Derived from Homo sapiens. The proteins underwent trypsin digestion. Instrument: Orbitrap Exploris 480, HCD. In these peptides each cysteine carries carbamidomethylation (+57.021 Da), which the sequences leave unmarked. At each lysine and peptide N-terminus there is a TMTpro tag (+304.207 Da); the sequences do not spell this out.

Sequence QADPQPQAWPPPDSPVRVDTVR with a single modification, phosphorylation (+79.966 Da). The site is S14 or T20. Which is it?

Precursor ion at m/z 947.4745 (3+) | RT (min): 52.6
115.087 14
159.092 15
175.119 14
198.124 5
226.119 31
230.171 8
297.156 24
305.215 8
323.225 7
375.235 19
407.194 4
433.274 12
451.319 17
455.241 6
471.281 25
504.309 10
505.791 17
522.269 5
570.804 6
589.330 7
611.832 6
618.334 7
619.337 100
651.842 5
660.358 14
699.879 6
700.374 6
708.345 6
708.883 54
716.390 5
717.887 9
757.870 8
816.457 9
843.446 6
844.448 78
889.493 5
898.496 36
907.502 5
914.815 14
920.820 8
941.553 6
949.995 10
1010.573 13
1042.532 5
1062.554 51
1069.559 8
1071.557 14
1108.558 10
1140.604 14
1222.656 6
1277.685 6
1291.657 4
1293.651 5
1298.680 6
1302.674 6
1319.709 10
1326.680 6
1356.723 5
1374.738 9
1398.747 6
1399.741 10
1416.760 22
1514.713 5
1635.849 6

So it is S14: QADPQPQAWPPPDS[Phospho]PVRVDTVR. The observation of y3 at 375.235, y8++ at 471.281 and y5 at 589.330 is consistent with S14 and inconsistent with T20.

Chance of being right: 99%
Peak annotations: 175.119 y1, 375.235 y3, 589.330 y5, 941.553 y8, 471.281 y8++, 1108.558 y9, 757.870 y13++, 433.274 b1, 504.309 b2, 619.337 b3, 716.390 b4, 844.448 b5, 1069.559 b7, 1140.604 b8, 1326.680 b9, 1010.573 y9-H3PO4, 505.791 y9-H3PO4++, 1222.656 y11-H3PO4, 611.832 y11-H3PO4++, 1319.709 y12-H3PO4, 660.358 y12-H3PO4++, 1416.760 y13-H3PO4, 708.883 y13-H3PO4++, 949.995 y17-H3PO4++, 1062.554 y19-H3PO4++, 816.457 a5, 1298.680 a9, 914.815 p-H3PO4+++, 198.124 PQ-CO internal, 226.119 PQ internal, 297.156 PQA internal, 407.194 PPPD internal, 522.269 PQPQA internal, 708.345 PQPQAW internal, 159.092 imm W, 305.215 cleaved tag